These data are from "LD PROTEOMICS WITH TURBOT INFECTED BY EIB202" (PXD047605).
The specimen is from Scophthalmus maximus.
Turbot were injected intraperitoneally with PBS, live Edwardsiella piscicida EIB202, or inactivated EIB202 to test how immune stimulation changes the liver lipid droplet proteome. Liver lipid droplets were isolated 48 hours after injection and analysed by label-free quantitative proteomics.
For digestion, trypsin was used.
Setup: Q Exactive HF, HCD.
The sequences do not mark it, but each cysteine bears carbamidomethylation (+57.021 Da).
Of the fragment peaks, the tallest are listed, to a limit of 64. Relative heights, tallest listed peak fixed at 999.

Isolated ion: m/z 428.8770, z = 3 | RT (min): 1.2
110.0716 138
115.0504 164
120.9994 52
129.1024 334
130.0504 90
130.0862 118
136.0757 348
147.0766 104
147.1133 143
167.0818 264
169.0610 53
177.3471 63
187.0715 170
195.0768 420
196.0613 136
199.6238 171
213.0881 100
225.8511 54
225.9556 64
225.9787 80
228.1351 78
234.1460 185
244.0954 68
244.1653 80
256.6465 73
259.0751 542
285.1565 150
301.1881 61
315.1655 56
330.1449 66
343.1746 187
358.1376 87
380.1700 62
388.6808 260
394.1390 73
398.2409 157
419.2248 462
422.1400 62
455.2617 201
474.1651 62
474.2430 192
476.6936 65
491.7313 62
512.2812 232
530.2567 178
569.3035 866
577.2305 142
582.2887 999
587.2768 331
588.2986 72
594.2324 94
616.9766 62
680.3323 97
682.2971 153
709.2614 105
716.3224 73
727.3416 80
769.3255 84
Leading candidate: KTEGGGGEGGGPGPK (firm, 99%)
PTMs: none
Elemental formula: C52H85N17O21
Monoisotopic mass: 1283.6106 Da
Share of listed intensity explained: 34%
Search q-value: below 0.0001
Residues the ladder does not order: K1-G6
Peaks accounted for: 569.3035 [y7] | 129.1024 [y1-H2O] | 587.2768 [b7] | 512.2812 [y6] | 455.2617 [y5] | 530.2567 [b6] | 199.6238 [y4²⁺] | 398.2409 [y4] | 285.1565 [y7²⁺] | 147.1133 [y1] | 130.0862 [y1-NH3] | 680.3323 [y8-H2O] | 244.1653 [y2] | 228.1351 [y5²⁺] | 716.3224 [b8] | 256.6465 [y6²⁺] | 244.0954 [EGG internal] | 301.1881 [y3]